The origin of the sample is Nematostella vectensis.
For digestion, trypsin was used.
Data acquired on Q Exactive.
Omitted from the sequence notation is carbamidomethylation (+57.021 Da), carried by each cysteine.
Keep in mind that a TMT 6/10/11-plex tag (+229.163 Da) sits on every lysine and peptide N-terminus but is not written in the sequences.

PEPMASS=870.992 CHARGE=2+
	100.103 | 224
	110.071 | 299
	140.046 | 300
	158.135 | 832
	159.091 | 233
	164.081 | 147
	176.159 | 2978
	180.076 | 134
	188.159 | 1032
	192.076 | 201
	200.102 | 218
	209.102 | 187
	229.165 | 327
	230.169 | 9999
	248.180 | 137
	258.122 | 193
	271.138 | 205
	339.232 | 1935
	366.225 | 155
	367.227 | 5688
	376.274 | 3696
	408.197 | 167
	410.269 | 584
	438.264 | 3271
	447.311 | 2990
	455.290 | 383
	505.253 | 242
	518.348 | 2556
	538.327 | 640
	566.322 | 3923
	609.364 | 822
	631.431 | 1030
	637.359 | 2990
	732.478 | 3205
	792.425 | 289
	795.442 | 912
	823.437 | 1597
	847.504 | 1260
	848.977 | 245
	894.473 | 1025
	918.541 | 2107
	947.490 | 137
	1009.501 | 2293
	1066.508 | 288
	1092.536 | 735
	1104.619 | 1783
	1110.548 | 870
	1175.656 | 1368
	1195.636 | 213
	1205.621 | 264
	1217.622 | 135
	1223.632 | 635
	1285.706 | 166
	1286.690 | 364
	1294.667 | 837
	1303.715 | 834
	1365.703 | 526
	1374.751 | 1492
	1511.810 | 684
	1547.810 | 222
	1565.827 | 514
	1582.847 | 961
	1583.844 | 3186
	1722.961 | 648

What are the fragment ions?
m/z 376.274: y1 +K
m/z 447.311: y2 +A
m/z 518.348: y3 +A
m/z 631.431: y4 +L
m/z 732.478: y5 +T
m/z 847.504: y6 +D
m/z 918.541: y7 +A
m/z 1104.619: y8 +W
m/z 1175.656: y9 +A
m/z 1303.715: y10 +Q
m/z 1374.751: y11 +A
m/z 367.227: b1 +H
m/z 438.264: b2 +A
m/z 566.322: b3 +Q
m/z 637.359: b4 +A
m/z 823.437: b5 +W
m/z 894.473: b6 +A
m/z 1009.501: b7 +D
m/z 505.253: b7 2+
m/z 1110.548: b8 +T
m/z 1223.632: b9 +L
m/z 1294.667: b10 +A
m/z 1365.703: b11 +A
m/z 1285.706: y10-H2O
m/z 1286.690: y10-NH3
m/z 1092.536: b8-H2O
m/z 1205.621: b9-H2O
m/z 339.232: a1
m/z 410.269: a2
m/z 538.327: a3
m/z 609.364: a4
m/z 795.442: a5
m/z 1195.636: a9
m/z 200.102: int(AQ)
m/z 258.122: int(AW)
m/z 271.138: int(AQA)
m/z 110.071: imm H
m/z 159.091: imm W
m/z 230.169: intact tag

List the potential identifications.
1) HAQAWADTLAAK: secure

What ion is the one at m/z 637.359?
The peak at m/z 637.359 is b4: the first 4 residues (HAQA), charge 1+.

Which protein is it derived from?
SCP domain-containing protein (NEMVEDRAFT_v1g243143, A7S659), residues 60 to 71.